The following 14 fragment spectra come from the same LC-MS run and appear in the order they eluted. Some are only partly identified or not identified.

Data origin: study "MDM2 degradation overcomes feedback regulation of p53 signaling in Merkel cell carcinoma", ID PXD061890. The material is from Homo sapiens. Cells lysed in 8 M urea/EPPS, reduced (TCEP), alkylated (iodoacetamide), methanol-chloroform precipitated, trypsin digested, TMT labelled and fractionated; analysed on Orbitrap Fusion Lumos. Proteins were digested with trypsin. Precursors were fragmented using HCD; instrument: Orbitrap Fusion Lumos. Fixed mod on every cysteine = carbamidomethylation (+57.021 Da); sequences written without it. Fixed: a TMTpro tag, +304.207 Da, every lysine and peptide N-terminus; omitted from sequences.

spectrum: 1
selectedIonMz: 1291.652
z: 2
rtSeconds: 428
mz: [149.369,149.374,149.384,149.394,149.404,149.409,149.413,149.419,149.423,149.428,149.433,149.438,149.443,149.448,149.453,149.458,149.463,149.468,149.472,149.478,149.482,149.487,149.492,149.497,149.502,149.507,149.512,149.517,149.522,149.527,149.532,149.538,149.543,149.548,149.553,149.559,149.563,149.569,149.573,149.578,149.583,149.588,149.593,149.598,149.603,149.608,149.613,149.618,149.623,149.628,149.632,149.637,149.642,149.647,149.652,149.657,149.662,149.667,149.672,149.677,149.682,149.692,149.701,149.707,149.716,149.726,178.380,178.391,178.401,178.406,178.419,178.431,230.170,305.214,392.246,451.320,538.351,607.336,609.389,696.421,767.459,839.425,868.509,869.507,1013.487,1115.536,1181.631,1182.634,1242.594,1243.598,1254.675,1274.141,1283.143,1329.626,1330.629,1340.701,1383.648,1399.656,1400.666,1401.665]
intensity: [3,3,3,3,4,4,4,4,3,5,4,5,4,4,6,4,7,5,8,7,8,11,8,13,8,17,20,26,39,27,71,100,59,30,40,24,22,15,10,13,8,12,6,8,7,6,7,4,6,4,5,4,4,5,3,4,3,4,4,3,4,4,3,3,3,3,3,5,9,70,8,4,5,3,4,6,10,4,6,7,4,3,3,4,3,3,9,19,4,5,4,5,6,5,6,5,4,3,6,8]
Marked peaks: {"451.320": "y1", "538.351": "y2", "609.389": "y3", "696.421": "y4", "767.459": "y5", "868.509": "y6", "1181.631": "y9", "392.246": "b1", "607.336": "b3", "1399.656": "b12", "305.214": "whole tag", "869.507": "y6 13C", "1182.634": "y9 13C", "1400.666": "b12 13C", "1401.665": "b12 13C2"}
Sequence: SSQGSSSSTQSAPSETASASK via the M+2 peak, probability 0.85

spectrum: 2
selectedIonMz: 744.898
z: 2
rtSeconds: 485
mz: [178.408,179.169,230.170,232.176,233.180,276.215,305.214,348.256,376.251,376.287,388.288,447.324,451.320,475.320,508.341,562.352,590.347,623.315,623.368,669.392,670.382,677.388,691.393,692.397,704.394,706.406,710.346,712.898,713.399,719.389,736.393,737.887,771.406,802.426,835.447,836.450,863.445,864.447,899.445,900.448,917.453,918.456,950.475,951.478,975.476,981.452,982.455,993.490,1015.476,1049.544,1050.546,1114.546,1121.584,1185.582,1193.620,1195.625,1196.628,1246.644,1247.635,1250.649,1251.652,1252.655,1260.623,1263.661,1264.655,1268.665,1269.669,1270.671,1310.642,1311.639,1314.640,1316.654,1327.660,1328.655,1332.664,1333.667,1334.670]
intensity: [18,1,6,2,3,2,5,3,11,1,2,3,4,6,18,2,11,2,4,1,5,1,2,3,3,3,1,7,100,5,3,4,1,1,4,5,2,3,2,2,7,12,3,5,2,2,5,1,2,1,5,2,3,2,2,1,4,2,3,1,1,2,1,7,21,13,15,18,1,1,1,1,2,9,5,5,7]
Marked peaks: {"451.320": "y1", "508.341": "y2", "623.368": "y3", "899.445": "y5", "376.251": "b1", "475.320": "b2", "590.347": "b3", "719.389": "b4", "981.452": "b6", "706.406": "y4-CH4SO", "835.447": "y5-CH4SO", "950.475": "y6-CH4SO", "1049.544": "y7-CH4SO", "802.426": "b5-CH4SO", "917.453": "b6-CH4SO", "348.256": "a1", "447.324": "a2", "562.352": "a3", "691.393": "a4", "712.898": "precursor-CH4SO 2+", "305.214": "whole tag", "900.448": "y5 13C"}
Sequence: AVDEM[Oxidation]N[Deamidated]GK, probability 0.99

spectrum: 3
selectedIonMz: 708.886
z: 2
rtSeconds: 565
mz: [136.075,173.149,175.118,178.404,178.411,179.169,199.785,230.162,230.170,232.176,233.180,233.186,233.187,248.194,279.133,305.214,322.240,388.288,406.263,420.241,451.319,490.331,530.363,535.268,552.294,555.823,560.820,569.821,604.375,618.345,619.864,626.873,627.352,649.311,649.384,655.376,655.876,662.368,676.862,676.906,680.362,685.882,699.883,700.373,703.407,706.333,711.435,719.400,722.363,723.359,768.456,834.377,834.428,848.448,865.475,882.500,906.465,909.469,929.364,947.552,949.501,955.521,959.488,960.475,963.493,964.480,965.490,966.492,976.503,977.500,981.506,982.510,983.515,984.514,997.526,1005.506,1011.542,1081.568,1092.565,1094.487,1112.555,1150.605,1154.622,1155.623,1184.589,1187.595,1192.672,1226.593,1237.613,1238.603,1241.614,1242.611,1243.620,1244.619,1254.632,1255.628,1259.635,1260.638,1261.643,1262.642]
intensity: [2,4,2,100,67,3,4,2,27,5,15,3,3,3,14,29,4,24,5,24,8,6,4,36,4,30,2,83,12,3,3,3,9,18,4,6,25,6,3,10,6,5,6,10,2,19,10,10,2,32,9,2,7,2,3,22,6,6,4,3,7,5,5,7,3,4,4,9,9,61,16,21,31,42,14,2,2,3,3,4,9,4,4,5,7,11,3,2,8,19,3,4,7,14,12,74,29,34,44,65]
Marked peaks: {"279.133": "y2", "711.435": "y3", "768.456": "y4", "882.500": "y5", "997.526": "y6", "420.241": "b1", "535.268": "b2", "649.311": "b3", "706.333": "b4", "569.821": "b5 2+", "618.345": "b6 2+", "865.475": "y5-NH3", "560.820": "b5-H2O 2+", "699.883": "precursor-H2O 2+", "700.373": "precursor-NH3 2+", "136.075": "imm Y", "305.214": "whole tag"}
Sequence: DDNGKPY, probability 0.99
Specificity: one end was not made by the enzyme

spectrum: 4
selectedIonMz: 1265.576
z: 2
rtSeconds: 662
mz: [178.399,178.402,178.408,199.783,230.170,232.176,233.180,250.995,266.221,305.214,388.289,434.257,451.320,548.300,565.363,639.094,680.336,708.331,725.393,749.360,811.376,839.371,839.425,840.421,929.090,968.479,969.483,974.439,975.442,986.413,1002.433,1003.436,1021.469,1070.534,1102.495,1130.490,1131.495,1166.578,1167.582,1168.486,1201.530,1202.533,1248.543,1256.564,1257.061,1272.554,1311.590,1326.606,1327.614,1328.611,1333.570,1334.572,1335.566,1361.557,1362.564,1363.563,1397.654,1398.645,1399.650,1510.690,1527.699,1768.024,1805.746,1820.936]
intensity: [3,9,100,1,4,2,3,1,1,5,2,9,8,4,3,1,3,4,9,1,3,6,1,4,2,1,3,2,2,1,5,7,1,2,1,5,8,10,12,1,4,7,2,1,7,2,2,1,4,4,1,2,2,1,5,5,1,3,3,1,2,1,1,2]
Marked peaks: {"451.320": "y1", "565.363": "y2", "725.393": "y3", "840.421": "y4", "968.479": "y5", "1166.578": "y7", "1326.606": "y8", "1397.654": "y9", "434.257": "b1", "548.300": "b2", "708.331": "b3", "839.371": "b4", "1002.433": "b5", "1130.490": "b6", "1201.530": "b7", "1361.557": "b8", "680.336": "a3", "811.376": "a4", "974.439": "a5", "1102.495": "a6", "1333.570": "a8", "305.214": "whole tag", "969.483": "y5 13C", "975.442": "a5 13C", "1003.436": "b5 13C", "1131.495": "b6 13C", "1167.582": "y7 13C", "1202.533": "b7 13C", "1327.614": "y8 13C", "1328.611": "y8 13C2", "1334.572": "a8 13C", "1335.566": "a8 13C2", "1362.564": "b8 13C", "1363.563": "b8 13C2", "1398.645": "y9 13C", "1399.650": "y9 13C2"}
Sequence: ENCMYQACPTQDCNK via the M+3 peak, probability 0.99

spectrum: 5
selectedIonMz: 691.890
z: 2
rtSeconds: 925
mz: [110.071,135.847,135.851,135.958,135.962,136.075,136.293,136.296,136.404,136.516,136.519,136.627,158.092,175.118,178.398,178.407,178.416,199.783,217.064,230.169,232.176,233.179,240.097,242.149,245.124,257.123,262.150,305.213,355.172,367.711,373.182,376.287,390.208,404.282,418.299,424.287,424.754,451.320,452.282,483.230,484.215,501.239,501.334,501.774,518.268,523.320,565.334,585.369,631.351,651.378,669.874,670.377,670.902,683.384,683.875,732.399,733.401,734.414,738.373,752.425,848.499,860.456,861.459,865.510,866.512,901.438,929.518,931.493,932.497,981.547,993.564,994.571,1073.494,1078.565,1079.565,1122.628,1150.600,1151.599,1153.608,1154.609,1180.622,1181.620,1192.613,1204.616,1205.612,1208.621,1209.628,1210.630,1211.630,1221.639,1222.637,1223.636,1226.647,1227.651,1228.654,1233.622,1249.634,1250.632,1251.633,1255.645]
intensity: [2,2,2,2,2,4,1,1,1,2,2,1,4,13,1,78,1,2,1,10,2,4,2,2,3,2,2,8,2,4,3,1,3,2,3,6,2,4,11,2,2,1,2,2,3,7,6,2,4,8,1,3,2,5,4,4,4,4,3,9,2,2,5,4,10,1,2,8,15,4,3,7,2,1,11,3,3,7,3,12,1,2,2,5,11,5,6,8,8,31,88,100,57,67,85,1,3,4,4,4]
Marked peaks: {"175.118": "y1", "262.150": "y2", "390.208": "y3", "518.268": "y4", "631.351": "y5", "732.399": "y6", "860.456": "y7", "931.493": "y8", "452.282": "b1", "523.320": "b2", "651.378": "b3", "752.425": "b4", "865.510": "b5", "993.564": "b6", "158.092": "y1-NH3", "245.124": "y2-NH3", "373.182": "y3-NH3", "501.239": "y4-NH3", "734.414": "b4-H2O", "424.287": "a1", "305.213": "whole tag"}
Sequence: FAQTLQQSR, probability 0.90
Specificity: one end was not made by the enzyme

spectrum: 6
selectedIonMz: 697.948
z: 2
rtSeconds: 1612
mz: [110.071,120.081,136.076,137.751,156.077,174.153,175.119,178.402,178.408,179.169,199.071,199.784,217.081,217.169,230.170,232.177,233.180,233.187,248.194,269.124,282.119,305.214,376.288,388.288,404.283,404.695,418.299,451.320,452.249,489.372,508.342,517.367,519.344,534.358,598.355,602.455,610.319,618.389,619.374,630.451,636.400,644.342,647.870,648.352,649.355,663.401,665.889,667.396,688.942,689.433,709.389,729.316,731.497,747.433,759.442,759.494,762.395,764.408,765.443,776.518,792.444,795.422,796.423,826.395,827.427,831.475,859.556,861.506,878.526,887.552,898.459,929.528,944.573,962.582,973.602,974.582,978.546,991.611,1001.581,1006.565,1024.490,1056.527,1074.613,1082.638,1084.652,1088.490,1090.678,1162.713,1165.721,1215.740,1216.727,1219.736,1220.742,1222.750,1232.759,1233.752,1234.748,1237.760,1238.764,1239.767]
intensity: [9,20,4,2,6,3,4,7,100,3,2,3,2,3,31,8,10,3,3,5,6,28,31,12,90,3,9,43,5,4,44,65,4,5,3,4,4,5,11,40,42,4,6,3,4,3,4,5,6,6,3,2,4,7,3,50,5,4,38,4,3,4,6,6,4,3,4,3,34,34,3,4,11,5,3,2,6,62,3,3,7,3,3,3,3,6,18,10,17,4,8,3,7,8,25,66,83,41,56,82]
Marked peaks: {"451.320": "y1", "508.342": "y2", "636.400": "y3", "765.443": "y4", "878.526": "y5", "991.611": "y6", "404.283": "b1", "517.367": "b2", "630.451": "b3", "759.494": "b4", "887.552": "b5", "944.573": "b6", "618.389": "y3-H2O", "619.374": "y3-NH3", "747.433": "y4-H2O", "861.506": "y5-NH3", "973.602": "y6-H2O", "974.582": "y6-NH3", "376.288": "a1", "489.372": "a2", "602.455": "a3", "731.497": "a4", "859.556": "a5", "688.942": "precursor-H2O 2+", "689.433": "precursor-NH3 2+", "305.214": "whole tag"}
Sequence: VLLEQGK, probability 0.99
Specificity: one end was not made by the enzyme

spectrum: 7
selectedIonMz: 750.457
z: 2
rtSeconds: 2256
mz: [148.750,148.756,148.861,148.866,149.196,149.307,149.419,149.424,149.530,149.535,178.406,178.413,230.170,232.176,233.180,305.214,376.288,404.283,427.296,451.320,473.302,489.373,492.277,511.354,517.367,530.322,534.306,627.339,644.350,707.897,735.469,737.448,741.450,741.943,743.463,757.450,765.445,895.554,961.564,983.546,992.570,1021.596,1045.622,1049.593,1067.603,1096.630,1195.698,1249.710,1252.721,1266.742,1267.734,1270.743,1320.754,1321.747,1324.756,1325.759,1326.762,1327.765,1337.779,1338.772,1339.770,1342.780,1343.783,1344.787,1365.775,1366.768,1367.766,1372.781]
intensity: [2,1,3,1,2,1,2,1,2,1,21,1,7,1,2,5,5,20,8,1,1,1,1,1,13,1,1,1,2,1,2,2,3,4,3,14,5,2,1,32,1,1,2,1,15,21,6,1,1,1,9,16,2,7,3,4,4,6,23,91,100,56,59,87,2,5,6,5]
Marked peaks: {"451.320": "y1", "735.469": "y4", "983.546": "y6", "492.277": "y6 2+", "1096.630": "y7", "404.283": "b1", "517.367": "b2", "765.445": "b4", "992.570": "b6", "1049.593": "b7", "376.288": "a1", "489.373": "a2", "737.448": "a4", "1021.596": "a7", "741.450": "precursor-H2O 2+", "741.943": "precursor-NH3 2+", "305.214": "whole tag"}
Sequence: VIPELNGK + a sodium ion in place of a proton (+21.982 Da) (site open), probability 0.90

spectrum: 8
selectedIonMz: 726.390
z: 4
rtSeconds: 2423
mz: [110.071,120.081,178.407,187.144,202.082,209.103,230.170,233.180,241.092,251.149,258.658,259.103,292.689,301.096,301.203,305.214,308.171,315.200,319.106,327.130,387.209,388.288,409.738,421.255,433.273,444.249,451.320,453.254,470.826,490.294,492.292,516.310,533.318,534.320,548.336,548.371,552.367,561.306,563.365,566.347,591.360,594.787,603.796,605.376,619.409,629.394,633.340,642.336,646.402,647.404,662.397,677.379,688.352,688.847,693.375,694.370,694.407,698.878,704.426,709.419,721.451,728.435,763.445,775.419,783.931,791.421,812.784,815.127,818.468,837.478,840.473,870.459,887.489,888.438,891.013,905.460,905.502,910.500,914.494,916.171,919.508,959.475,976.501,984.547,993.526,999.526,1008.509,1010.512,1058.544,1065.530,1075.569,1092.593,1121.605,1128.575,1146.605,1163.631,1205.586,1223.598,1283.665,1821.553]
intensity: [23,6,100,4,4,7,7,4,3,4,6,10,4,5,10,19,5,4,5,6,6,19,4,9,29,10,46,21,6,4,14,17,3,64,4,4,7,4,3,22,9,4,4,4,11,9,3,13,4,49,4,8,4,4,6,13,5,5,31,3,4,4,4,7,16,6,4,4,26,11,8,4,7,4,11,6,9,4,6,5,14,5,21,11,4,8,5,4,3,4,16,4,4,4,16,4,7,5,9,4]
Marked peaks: no assignments
Sequence: none found

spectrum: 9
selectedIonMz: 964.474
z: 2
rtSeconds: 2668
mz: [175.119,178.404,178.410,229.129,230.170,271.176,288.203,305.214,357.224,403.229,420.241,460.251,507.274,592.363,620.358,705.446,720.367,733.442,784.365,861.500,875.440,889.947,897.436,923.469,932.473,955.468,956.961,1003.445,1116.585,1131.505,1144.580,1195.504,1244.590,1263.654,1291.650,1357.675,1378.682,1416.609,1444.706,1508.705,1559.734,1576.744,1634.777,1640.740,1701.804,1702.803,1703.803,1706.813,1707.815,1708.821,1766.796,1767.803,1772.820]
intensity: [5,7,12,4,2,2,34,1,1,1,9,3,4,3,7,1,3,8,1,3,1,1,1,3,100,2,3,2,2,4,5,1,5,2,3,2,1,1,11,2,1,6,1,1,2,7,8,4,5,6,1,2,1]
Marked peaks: {"175.119": "y1", "288.203": "y2", "403.229": "y3", "784.365": "y6", "1195.504": "y10", "1508.705": "y13", "420.241": "b1", "507.274": "b2", "620.358": "b3", "733.442": "b4", "861.500": "b5", "1144.580": "b8", "1291.650": "b9", "1378.682": "b10", "1640.740": "b12", "271.176": "y2-NH3", "720.367": "y6-CH4SO", "1003.445": "y9-CH4SO", "1131.505": "y10-CH4SO", "1244.590": "y11-CH4SO", "1357.675": "y12-CH4SO", "1444.706": "y13-CH4SO", "1576.744": "b12-CH4SO", "592.363": "a3", "705.446": "a4", "1116.585": "a8", "1263.654": "a9", "932.473": "precursor-CH4SO 2+", "955.468": "precursor-H2O 2+", "305.214": "whole tag"}
Sequence: DSLLQD[Dehydrated]GEFSM[Oxidation]DLR, probability 0.55 / DSLLQDGE[Dehydrated]FSM[Oxidation]DLR, probability 0.35

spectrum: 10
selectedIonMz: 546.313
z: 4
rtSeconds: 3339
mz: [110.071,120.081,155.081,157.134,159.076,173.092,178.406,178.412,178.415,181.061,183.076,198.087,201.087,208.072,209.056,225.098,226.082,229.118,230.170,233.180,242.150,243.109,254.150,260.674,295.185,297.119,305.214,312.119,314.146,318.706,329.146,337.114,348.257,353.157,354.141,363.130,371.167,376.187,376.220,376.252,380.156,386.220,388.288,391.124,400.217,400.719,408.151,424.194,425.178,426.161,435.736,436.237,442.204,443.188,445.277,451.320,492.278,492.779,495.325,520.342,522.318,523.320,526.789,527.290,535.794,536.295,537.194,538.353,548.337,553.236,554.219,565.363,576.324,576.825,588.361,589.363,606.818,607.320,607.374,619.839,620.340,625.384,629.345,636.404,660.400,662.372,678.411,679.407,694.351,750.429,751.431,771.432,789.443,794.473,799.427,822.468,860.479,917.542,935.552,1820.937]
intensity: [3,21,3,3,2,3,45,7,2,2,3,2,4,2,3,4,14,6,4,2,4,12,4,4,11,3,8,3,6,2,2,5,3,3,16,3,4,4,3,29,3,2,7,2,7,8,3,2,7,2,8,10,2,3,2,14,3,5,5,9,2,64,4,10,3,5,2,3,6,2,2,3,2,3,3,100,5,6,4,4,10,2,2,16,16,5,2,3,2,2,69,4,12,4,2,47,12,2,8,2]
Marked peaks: {"451.320": "y1", "565.363": "y2", "679.407": "y3", "662.372": "b3", "799.427": "b4", "400.217": "b4 2+", "435.736": "b5 2+", "492.278": "b6 2+", "535.794": "b7 2+", "548.337": "y2-NH3", "751.431": "y11-H2O 2+", "526.789": "b7-H2O 2+", "576.324": "b8-H2O 2+", "619.839": "b9-H2O 2+", "771.432": "a4", "110.071": "imm H", "120.081": "imm F", "305.214": "whole tag", "400.719": "b4 2+ 13C", "436.237": "b5 2+ 13C", "492.779": "b6 2+ 13C", "527.290": "b7-H2O 2+ 13C", "536.295": "b7 2+ 13C", "576.825": "b8-H2O 2+ 13C", "620.340": "b9-H2O 2+ 13C"}
Sequence: DIEHALSVSVFNNK via the M+1 peak, probability 0.99

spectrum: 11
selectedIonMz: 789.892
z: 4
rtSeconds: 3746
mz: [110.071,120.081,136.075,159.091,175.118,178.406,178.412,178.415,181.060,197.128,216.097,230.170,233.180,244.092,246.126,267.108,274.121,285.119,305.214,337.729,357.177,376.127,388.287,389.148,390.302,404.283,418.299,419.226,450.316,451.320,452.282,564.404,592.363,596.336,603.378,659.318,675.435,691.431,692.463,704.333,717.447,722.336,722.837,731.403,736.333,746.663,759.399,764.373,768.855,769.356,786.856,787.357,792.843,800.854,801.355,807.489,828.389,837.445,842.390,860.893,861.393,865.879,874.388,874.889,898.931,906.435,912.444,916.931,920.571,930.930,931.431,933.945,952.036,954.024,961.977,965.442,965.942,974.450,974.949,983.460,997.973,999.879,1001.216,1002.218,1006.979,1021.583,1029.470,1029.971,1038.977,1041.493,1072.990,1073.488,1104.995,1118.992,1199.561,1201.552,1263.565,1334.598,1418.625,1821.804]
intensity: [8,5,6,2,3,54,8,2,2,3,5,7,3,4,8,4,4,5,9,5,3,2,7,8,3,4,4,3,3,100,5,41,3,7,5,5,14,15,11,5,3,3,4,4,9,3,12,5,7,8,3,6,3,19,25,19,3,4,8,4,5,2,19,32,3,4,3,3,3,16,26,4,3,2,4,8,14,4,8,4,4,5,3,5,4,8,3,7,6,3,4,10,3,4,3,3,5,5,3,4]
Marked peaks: {"451.320": "y1", "564.404": "y2", "692.463": "y3", "807.489": "y4", "920.571": "y5", "452.282": "b1", "596.336": "b3", "759.399": "b4", "906.435": "b5", "1263.565": "b8", "1334.598": "b9", "736.333": "b10 2+", "800.854": "b11 2+", "874.388": "b12 2+", "930.930": "b13 2+", "974.450": "b14 2+", "675.435": "y3-NH3", "1199.561": "b8-CH4SO", "865.879": "b12-NH3 2+", "965.442": "b14-H2O 2+", "965.942": "b14-NH3 2+", "1029.470": "b15-H2O 2+", "1029.971": "b15-NH3 2+", "731.403": "a4", "216.097": "SQ internal", "244.092": "DQ internal", "246.126": "CL-CO internal", "267.108": "HE internal", "274.121": "CL internal", "357.177": "LDQ internal", "376.127": "SQC internal", "389.148": "CLD internal", "110.071": "imm H", "120.081": "imm F", "136.075": "imm Y", "305.214": "whole tag", "801.355": "b11 2+ 13C", "874.889": "b12 2+ 13C", "931.431": "b13 2+ 13C", "974.949": "b14 2+ 13C"}
Sequence: FSGYM[Oxidation]QNDAHEFLSQCLDQLK via the M+1 peak, probability 0.98

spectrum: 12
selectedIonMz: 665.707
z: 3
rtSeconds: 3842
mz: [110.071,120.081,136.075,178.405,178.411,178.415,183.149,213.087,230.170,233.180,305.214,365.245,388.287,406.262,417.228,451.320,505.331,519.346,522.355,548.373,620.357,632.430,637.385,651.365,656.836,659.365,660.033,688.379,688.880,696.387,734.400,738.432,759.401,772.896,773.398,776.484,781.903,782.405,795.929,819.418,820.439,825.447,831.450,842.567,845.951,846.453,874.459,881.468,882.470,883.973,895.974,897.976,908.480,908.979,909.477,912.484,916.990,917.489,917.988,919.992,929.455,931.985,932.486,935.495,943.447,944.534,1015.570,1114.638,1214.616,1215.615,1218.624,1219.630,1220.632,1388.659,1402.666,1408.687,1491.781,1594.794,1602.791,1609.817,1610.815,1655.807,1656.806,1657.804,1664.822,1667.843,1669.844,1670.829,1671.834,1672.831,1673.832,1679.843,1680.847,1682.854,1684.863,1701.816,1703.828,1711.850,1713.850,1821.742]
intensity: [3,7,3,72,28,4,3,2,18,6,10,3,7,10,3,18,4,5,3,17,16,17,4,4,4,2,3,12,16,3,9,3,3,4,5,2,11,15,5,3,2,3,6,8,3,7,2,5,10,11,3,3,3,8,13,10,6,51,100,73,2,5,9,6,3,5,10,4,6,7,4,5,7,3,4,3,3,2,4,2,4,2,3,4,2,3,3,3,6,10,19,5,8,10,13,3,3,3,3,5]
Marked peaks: {"451.320": "y1", "659.365": "y3", "831.450": "y5", "944.534": "y6", "1015.570": "y7", "1114.638": "y8", "688.379": "y10 2+", "406.262": "b1", "505.331": "b2", "620.357": "b3", "734.400": "b4", "881.468": "b5", "660.033": "precursor-NH3 3+", "120.081": "imm F", "305.214": "whole tag", "688.880": "y10 2+ 13C"}
Sequence: TVDNFVALATGEK plus a sodium ion in place of a proton (+21.982 Da), site not determined, probability 0.40

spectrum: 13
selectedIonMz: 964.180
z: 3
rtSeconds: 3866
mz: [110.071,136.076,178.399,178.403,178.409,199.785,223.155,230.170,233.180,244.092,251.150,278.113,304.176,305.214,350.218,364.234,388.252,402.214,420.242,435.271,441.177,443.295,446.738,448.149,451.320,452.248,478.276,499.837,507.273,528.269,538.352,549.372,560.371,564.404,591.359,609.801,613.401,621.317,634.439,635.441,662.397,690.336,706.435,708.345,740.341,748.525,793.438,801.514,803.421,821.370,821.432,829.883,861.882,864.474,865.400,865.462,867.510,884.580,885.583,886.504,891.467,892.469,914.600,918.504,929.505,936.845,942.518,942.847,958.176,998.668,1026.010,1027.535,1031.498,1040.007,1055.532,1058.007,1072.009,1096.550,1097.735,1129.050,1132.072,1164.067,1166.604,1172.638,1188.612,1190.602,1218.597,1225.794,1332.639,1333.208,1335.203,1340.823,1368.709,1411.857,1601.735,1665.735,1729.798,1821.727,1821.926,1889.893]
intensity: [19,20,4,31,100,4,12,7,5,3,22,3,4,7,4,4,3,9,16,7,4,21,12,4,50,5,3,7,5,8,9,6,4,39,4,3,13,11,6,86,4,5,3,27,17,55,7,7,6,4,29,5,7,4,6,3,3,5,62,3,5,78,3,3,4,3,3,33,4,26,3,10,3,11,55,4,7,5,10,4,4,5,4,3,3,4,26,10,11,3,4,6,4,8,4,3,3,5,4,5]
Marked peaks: {"451.320": "y1", "564.404": "y2", "635.441": "y3", "748.525": "y4", "885.583": "y5", "443.295": "y5 2+", "998.668": "y6", "499.837": "y6 2+", "1097.735": "y7", "549.372": "y7 2+", "1225.794": "y9", "613.401": "y9 2+", "1340.823": "y10", "1411.857": "y11", "706.435": "y11 2+", "918.504": "y14 2+", "420.242": "b1", "507.273": "b2", "621.317": "b3", "708.345": "b4", "821.432": "b5", "892.469": "b6", "1055.532": "b7", "1218.597": "b8", "1332.639": "b9", "1665.735": "b12", "1072.009": "b17 2+", "1164.067": "b19 2+", "662.397": "y10-NH3 2+", "886.504": "y14-CH4SO 2+", "690.336": "b4-H2O", "803.421": "b5-H2O", "1601.735": "b12-CH4SO", "1729.798": "b14-CH4SO", "793.438": "a5", "864.474": "a6", "1027.535": "a7", "1190.602": "a8", "942.847": "precursor-CH4SO 3+", "958.176": "precursor-H2O 3+", "223.155": "IH-CO internal", "244.092": "AN[Deamidated]G internal", "251.150": "IH internal", "278.113": "YN internal", "350.218": "VIH internal", "364.234": "IHL internal", "435.271": "IHLA internal", "441.177": "YYN internal", "448.149": "NM[Oxidation]AN[Deamidated] internal", "110.071": "imm H", "136.076": "imm Y", "305.214": "whole tag"}
Sequence: DSNSLAYYNM[Oxidation]AN[Deamidated]GAVIHLALK, probability 0.99

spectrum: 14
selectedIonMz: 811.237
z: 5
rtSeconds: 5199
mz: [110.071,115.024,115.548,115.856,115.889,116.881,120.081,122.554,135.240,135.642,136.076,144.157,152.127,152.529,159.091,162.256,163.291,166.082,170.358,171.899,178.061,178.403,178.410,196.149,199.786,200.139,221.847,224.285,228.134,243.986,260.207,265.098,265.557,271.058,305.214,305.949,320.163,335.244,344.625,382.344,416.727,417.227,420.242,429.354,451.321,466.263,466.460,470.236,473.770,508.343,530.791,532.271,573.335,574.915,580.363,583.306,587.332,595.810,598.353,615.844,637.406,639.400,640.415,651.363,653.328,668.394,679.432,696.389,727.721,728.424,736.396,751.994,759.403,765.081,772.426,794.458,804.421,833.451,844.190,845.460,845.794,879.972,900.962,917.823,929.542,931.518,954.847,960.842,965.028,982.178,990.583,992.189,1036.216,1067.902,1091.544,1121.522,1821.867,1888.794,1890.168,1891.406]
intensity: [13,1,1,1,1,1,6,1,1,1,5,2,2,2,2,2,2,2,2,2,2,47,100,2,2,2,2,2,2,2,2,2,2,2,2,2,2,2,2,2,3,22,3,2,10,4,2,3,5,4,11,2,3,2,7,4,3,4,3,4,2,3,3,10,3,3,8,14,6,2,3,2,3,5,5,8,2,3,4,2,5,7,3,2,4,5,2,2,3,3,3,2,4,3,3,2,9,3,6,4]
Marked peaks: {"451.321": "y1", "580.363": "y2", "679.432": "y3", "794.458": "y4", "931.518": "y5", "466.263": "y5 2+", "1091.544": "y6", "595.810": "y7 2+", "653.328": "y8 2+", "759.403": "y10 2+", "879.972": "y12 2+", "420.242": "b1", "583.306": "b2", "696.389": "b3", "833.451": "b4", "417.227": "b4 2+", "473.770": "b5 2+", "530.791": "b6 2+", "587.332": "b7 2+", "615.844": "b8 2+", "651.363": "b9 2+", "772.426": "b11 2+", "965.028": "b15 2+", "765.081": "b18 3+", "845.460": "b20 3+", "668.394": "a3", "110.071": "imm H", "136.076": "imm Y", "305.214": "whole tag", "845.794": "b20 3+ 13C"}
Sequence: DYIHINIGALELSANHNILQIVDVCHDVEK via the M+1 peak, probability 0.70 / DYIHINIGALELSANHN[Deamidated]ILQIVDVCHDVEK, probability 0.20 / DYIHINIGALELSAN[Deamidated]HNILQIVDVCHDVEK, probability 0.05